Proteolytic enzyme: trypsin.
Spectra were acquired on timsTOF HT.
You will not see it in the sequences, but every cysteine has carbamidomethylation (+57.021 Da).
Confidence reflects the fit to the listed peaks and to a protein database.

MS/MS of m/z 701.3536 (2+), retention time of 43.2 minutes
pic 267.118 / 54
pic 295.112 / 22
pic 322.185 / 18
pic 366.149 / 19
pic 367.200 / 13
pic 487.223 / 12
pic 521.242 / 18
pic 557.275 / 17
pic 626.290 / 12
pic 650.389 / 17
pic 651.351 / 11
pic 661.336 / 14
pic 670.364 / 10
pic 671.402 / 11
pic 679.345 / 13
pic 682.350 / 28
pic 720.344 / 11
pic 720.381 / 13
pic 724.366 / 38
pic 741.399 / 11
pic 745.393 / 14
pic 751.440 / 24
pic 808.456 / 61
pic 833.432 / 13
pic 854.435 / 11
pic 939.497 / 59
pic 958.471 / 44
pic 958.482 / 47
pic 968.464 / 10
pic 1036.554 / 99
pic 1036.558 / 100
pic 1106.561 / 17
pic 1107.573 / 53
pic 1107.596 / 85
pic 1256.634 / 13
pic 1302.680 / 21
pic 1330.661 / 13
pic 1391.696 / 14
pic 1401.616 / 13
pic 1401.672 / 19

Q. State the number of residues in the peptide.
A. Residues: 13.

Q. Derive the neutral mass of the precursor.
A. 1400.693 Da, calculated as (m/z − 1.00728) × 2.

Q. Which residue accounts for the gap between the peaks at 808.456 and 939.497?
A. Observed 131.041, residue mass 131.040, matched to methionine (M).

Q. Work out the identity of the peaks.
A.
367.200 y3 +YGK
650.389 y6 +GIL
751.440 y7 +T
808.456 y8 +G
939.497 y9 +M
1036.554 y10 +P
1107.596 y11 +A
295.112 b2 +MY
366.149 b3 +A
267.118 a2
557.275 internal PMGTGI

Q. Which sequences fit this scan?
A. MYAPMGTGILYGK (99%)

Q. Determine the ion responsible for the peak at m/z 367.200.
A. m/z 367.200 corresponds to y3, i.e. the last 3 residues (YGK), charge 1+.

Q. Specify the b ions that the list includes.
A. b2 and b3.